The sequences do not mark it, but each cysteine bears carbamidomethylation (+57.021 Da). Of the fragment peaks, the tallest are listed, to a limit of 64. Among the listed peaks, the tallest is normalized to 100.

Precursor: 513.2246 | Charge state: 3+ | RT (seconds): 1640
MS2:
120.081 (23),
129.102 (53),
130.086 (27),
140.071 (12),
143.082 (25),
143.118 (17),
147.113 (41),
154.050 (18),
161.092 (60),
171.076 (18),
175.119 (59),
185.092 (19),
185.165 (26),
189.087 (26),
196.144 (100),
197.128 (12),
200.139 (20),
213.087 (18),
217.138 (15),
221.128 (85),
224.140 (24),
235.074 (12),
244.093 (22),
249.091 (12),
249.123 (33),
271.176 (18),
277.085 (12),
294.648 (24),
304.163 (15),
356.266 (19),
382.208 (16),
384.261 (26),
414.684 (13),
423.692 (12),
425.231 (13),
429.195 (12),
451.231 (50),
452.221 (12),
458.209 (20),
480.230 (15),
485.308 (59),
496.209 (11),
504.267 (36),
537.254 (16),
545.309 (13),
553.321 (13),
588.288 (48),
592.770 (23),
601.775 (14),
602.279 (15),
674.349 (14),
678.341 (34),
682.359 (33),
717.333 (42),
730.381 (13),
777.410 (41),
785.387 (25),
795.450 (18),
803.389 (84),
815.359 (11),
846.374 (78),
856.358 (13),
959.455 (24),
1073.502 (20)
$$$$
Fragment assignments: 175.119 y1, 304.163 y2, 451.231 y3, 588.288 y4, 294.648 y4(2+), 717.333 y5, 846.374 y6, 423.692 y6(2+), 959.455 y7, 480.230 y7(2+), 1073.502 y8, 537.254 y8(2+), 601.775 y9(2+), 189.087 b2, 414.684 y6-18(2+), 592.770 y9-18(2+), 171.076 b2-18, 161.092 a2, 120.081 immonium F, 602.279 y9(2+) iso1
Matches:
1) TSM[+15.9949]ENIEEHFER - almost certain, 99%
PTMs: oxidation on M3
Chemical formula: C63H96N18O25S
Monoisotopic mass: 1536.6515 Da
Explained intensity: 34%
Bonds covered: 10 of 11
Precursor neutral mass: 1536.652 Da
Stretches of unproven order: T1-S2

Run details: Recorded for this sample: organism: Metallosphaera javensis; material: whole cells; treatment: none (host monoculture). The proteins underwent trypsin digestion. MS instrument: Orbitrap Exploris 480 | fragmentation: HCD.